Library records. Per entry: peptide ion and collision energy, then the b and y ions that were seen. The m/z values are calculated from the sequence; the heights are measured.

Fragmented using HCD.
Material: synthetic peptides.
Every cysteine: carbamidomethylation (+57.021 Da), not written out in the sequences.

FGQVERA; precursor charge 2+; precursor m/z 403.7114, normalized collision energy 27
205.097|20 = b2
246.156|8 = y2
333.156|14 = b3
375.199|26 = y3
474.267|48 = y4
602.326|41 = y5
659.347|100 = y6

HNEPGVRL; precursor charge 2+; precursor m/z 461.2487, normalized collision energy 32
132.102|1 = y1
252.109|43 = b2
271.176|8 = y5(2+)
288.203|2 = y2
381.152|16 = b3
395.701|5 = b7(2+)
444.293|3 = y4
535.226|5 = b5
541.346|91 = y5
634.294|3 = b6
670.388|39 = y6
784.431|100 = y7

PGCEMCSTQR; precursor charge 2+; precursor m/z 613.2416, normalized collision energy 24
155.081|20 = b2
175.119|43 = y1
303.178|15 = y2
315.112|27 = b3
444.155|57 = b4
491.257|25 = y4
536.204|61 = y8(2+)
564.715|17 = y9(2+)
575.195|48 = b5
651.288|100 = y5
782.328|88 = y6
911.371|92 = y7
1071.402|47 = y8
1128.423|99 = y9